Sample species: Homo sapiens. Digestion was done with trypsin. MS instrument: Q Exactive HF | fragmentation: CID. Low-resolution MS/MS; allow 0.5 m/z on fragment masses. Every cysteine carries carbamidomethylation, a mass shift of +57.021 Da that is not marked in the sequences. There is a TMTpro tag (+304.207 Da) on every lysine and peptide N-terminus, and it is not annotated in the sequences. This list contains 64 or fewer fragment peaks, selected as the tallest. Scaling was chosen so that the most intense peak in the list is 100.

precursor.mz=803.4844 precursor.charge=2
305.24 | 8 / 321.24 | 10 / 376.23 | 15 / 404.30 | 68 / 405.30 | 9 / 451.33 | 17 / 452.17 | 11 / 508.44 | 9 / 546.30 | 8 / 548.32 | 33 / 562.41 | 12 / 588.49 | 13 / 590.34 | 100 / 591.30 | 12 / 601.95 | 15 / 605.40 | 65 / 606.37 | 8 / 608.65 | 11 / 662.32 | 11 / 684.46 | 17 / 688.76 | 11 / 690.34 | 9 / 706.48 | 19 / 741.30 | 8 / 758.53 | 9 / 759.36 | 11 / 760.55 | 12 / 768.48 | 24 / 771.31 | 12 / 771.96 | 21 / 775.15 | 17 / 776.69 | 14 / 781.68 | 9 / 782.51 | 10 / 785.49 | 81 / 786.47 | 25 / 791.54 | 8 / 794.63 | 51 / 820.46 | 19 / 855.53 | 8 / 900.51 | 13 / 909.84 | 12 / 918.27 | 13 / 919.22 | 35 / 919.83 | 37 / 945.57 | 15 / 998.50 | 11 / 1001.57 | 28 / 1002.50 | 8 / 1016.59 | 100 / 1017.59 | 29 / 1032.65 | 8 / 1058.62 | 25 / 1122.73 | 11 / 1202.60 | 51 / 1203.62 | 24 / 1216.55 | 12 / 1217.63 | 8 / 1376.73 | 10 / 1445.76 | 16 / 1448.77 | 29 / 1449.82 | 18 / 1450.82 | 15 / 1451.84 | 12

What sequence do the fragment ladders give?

Precursor m/z 803.4844 at 2+ works out to 1604.954 Da neutral mass.

y series read C-terminus first; origin at water plus a proton (19.018):
y1 451.33: +432.31 = K(+304.21)
y2 508.44: +57.11 = G
y3 605.40: +96.96 = P
y4 706.48: +101.08 = T
y5 820.46: +113.98 = N
y7 1016.59: +196.13 = possibly P + V (order not shown)
y8 1202.60: +186.01 = W
Delta mass, final y ion to intact peptide (MH+): 403.36 = V with the terminal +304.21

Stepping through the b ions from the N-terminus, beginning from a proton (1.007):
b1 404.30: +403.29 = V with the terminal +304.21
b2 590.34: +186.04 = W
b ion 900.51: +310.17 = possibly F + Y, or M(+15.99) + Y (order not shown)
b ion 1001.57: +101.06 = T
From the last b ion up to MH+ less water: 586.38 = unidentified residues

Partial sequence: VW<196.13>NTPGK.

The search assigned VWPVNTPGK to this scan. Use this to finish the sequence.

196.13 = PV (calculated 196.121)
Total: 1604.954 Da calculated, 1604.954 Da from the precursor.

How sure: almost certain
Fragment ions: 376.23 is a1, 404.30 is b1, 405.30 is b1 isotope, 451.33 is y1, 508.44 is y2, 562.41 is a2, 590.34 is b2, 591.30 is b2 isotope, 601.95 is y8 2+, 605.40 is y3, 606.37 is y3 isotope, 706.48 is y4, 768.48 is b4-H2O, 794.63 is precursor-H2O 2+, 820.46 is y5, 900.51 is b5, 1001.57 is b6, 1002.50 is b6 isotope, 1016.59 is y7, 1017.59 is y7 isotope, 1202.60 is y8, 1203.62 is y8 isotope